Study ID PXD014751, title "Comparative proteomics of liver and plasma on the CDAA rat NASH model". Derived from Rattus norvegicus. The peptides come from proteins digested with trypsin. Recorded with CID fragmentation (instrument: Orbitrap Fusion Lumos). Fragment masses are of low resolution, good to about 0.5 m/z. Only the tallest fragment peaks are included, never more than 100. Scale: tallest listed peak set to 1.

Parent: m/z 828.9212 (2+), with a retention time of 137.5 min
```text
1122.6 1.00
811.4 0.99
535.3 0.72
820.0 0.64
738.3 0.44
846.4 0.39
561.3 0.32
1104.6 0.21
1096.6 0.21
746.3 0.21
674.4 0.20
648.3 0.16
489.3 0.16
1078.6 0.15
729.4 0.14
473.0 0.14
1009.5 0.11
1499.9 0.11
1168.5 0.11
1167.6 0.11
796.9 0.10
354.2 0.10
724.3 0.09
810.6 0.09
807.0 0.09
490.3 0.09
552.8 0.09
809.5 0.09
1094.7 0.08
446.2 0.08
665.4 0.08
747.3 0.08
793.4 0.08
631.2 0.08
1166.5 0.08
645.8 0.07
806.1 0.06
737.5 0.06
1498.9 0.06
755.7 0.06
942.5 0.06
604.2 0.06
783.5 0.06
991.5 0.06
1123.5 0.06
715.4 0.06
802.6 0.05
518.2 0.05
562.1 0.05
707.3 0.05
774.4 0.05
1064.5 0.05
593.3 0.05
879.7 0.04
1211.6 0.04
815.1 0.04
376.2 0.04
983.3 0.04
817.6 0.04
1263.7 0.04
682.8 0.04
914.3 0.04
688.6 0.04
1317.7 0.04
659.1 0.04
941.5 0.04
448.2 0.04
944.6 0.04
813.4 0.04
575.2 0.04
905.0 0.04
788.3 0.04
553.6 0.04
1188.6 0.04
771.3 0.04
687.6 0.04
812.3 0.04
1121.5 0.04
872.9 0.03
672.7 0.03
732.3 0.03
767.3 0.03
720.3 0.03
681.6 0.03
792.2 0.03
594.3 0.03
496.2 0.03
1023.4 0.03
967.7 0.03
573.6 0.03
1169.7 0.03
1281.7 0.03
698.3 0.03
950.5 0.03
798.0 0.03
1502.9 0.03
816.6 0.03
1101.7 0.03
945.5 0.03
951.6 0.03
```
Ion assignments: 535.3 [y5] | 648.3 [y6 +L] | 846.4 [y8 +PT] | 1096.6 [y10 +LH] | 1211.6 [y11 +D] | 446.2 [b2 +[TMT6plex]-TD] | 561.3 [b3 +D] | 674.4 [b4 +L] | 811.4 [b5 +H] | 1009.5 [b7 +PT] | 1122.6 [b8 +L] | 738.3 [b12²⁺] | 518.2 [y5-NH3] | 732.3 [y7-NH3] | 1078.6 [y10-H2O] | 793.4 [b5-H2O] | 991.5 [b7-H2O] | 1104.6 [b8-H2O] | 783.5 [a5] | 820.0 [precursor-H2O²⁺] | 812.3 [b5+i] | 1123.5 [b8+i]
Match: [TMT6plex]-TDDLHPTLPAGQY
P(correct): 99%
Modified residues: a TMT 6/10/11-plex tag on the N-terminus
Elemental formula: C71[13C]4H114N17[15N]O24
Theoretical neutral mass: 1655.8358 Da
Precursor error: -4.8 ppm
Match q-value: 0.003
Source protein: Cell cycle control protein 50A (Tmem30a, Q6AY41)
Protein positions: 246-258
Taxon: Rattus norvegicus
Precursor neutral mass: 1655.828 Da
Specificity: one end was not made by the enzyme
Order taken from the database: T1-D2, P6-T7, P9-Q12